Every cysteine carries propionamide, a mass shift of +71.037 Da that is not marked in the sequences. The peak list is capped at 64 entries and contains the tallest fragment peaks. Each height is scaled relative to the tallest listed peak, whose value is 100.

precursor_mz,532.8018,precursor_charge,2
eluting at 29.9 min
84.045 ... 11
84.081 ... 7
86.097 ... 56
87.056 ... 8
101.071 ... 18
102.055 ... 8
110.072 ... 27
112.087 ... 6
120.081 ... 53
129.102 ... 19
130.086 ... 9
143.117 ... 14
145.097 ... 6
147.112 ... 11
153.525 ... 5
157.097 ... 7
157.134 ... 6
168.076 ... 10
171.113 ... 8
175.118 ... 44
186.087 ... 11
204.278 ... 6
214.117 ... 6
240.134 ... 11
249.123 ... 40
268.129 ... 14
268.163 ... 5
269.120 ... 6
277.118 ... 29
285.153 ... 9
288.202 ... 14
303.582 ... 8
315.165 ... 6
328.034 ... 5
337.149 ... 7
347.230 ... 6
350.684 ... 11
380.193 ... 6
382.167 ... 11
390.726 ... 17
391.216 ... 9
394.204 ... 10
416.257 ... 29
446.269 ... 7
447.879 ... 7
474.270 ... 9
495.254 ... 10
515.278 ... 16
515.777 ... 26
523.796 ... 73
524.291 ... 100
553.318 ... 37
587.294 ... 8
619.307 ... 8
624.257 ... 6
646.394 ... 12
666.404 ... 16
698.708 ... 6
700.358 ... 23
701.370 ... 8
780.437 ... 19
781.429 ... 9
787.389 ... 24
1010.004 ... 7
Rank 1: QGVNLHQIR (prob. 0.99)
Modifications: none
Chemical formula: C45H77N17O13
Monoisotopic mass: 1063.5887 Da
Cleavages seen: 7 of 8
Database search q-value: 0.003
Neutral mass: 1063.589 Da
Identified fragments:
m/z 175.118: y1 +R
m/z 288.202: y2 +I
m/z 416.257: y3 +Q
m/z 553.318: y4 +H
m/z 666.404: y5 +L
m/z 780.437: y6 +N
m/z 390.726: y6(2+)
m/z 186.087: b2 +QG
m/z 285.153: b3 +V
m/z 168.076: b2-H2O
m/z 268.129: b3-NH3
m/z 382.167: b4-NH3
m/z 495.254: b5-NH3
m/z 380.193: b7-H2O(2+)
m/z 101.071: a1
m/z 523.796: p-H2O(2+)
m/z 524.291: p-NH3(2+)
m/z 129.102: int GV-CO
m/z 157.097: int GV
m/z 214.117: int VN
m/z 84.045: imm Q-NH3
m/z 86.097: imm L/I
m/z 87.056: imm N
m/z 110.072: imm H
m/z 112.087: imm R-NH3

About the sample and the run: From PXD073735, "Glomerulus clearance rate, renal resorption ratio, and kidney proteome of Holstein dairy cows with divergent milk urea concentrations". The sample was obtained from Bos taurus. Experimental condition: strain: German Holstein; material: kidney cortex and medulla; medium: total mixed ration, 15% crude protein. Protein digestion was performed with trypsin. The instrument in this experiment was Q Exactive HF.